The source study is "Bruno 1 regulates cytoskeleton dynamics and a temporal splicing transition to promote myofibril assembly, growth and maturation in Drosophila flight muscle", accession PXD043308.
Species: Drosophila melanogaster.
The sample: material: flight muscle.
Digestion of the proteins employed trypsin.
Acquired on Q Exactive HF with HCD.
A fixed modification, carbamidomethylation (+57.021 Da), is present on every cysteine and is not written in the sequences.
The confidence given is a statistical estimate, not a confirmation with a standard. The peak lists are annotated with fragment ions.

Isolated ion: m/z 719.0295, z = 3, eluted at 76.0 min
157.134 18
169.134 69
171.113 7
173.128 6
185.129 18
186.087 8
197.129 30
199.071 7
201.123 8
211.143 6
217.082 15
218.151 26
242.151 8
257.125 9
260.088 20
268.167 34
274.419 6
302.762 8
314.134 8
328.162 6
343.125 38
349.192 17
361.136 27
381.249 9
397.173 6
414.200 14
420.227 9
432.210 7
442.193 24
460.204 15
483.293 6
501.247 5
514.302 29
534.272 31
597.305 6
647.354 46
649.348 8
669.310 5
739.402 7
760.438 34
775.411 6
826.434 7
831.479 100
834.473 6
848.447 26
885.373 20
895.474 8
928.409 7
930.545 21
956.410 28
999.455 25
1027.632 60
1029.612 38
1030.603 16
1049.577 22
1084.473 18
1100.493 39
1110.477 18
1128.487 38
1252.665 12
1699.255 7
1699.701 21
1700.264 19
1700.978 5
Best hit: unassigned
Precursor neutral mass: 2154.067 Da